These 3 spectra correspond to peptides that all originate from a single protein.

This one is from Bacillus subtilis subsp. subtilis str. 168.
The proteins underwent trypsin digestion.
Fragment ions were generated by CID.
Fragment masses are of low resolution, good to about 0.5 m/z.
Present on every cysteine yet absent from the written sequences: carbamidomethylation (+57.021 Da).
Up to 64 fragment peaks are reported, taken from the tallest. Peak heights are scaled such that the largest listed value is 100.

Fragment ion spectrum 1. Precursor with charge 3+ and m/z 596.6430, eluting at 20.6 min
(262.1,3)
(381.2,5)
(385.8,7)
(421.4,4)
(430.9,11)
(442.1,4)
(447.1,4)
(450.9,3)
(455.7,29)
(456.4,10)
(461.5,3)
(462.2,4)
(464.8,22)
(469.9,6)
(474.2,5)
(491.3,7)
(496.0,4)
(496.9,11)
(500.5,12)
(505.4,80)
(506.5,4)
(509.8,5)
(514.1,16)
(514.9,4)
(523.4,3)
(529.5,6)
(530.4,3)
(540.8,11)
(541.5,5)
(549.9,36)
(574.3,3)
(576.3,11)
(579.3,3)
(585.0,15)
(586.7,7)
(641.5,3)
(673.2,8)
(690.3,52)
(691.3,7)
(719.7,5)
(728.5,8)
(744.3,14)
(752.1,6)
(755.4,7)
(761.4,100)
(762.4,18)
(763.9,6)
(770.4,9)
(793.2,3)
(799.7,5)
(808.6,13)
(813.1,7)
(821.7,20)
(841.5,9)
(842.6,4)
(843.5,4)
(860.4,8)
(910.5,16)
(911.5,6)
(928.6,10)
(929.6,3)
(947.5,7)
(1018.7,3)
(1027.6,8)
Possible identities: {"TAIKQVEASVANNEADK": 0.99}
Fragment assignments: 262.1 -> y2, 381.2 -> y7++, 385.8 -> b7++, 421.4 -> b8++, 430.9 -> y8++, 455.7 -> b9-H2O++, 462.2 -> y4, 464.8 -> b9++, 505.4 -> b10-H2O++, 509.8 -> y10++, 514.1 -> b10++, 540.8 -> b11-H2O++, 549.9 -> b11++, 574.3 -> y11++, 576.3 -> y5, 641.5 -> b6, 690.3 -> y6, 691.3 -> y6 iso1, 728.5 -> b14++, 744.3 -> y7-NH3, 752.1 -> y14++, 761.4 -> y7, 762.4 -> y7 iso1, 763.9 -> b15++, 770.4 -> b7, 808.6 -> y15++, 821.7 -> b16++, 841.5 -> b8, 842.6 -> b8 iso1, 860.4 -> y8, 910.5 -> b9-H2O, 928.6 -> b9, 929.6 -> b9 iso1, 947.5 -> y9, 1027.6 -> b10

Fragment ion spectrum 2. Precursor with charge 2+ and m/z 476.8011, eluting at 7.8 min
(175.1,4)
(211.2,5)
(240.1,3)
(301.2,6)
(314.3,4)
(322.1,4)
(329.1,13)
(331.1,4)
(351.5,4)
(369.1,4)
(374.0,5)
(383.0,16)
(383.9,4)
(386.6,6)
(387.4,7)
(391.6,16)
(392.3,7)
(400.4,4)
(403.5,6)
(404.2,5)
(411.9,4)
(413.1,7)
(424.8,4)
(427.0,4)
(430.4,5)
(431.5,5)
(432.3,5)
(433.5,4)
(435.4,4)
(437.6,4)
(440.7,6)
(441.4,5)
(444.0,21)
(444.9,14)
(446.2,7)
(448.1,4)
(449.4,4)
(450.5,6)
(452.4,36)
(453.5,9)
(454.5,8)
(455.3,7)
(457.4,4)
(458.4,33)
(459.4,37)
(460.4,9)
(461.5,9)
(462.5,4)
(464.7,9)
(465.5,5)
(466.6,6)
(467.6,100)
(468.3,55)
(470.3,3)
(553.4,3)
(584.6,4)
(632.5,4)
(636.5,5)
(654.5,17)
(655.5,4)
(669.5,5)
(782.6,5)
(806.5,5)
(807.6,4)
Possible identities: {"AVKTGLVHK": 0.99}
Fragment assignments: 383.0 -> y7-H2O++ or y3, 391.6 -> y7++, 400.4 -> b4, 467.6 -> p-H2O++, 636.5 -> y6-H2O, 654.5 -> y6, 655.5 -> y6 iso1, 669.5 -> b7, 782.6 -> y7, 806.5 -> b8

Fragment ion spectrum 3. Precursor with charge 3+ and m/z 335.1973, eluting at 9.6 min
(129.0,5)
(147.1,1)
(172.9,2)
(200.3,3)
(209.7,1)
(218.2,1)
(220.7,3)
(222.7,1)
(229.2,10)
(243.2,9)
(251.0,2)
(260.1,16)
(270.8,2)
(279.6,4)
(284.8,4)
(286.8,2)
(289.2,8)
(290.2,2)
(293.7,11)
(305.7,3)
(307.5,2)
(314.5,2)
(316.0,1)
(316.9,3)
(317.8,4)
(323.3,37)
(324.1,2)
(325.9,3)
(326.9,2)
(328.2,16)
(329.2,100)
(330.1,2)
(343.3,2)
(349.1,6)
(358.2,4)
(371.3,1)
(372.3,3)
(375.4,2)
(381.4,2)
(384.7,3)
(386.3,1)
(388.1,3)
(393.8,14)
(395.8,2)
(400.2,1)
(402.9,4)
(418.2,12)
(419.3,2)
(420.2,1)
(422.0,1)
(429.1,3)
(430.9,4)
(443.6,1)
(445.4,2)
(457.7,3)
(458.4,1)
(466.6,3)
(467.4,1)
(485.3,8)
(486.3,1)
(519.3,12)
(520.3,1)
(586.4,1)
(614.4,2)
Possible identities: {"AKTALTEAAK": 0.99}
Fragment assignments: 243.2 -> b5++, 260.1 -> y5++, 289.2 -> y3, 293.7 -> b6++, 329.2 -> p-H2O+++, 358.2 -> b7++, 372.3 -> b4, 393.8 -> b8++ or y8-H2O++, 402.9 -> y8++, 418.2 -> y4, 419.3 -> y4 iso1, 485.3 -> b5, 486.3 -> b5 iso1, 519.3 -> y5, 520.3 -> y5 iso1

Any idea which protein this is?
Small ribosomal subunit protein bS20 (rpsT, P21477).

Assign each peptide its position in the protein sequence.
TAIKQVEASVANNEADK (30-46), AKTALTEAAK (47-56), AVKTGLVHK (61-69).

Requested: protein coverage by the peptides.
36 of the 88 residues, or 41%.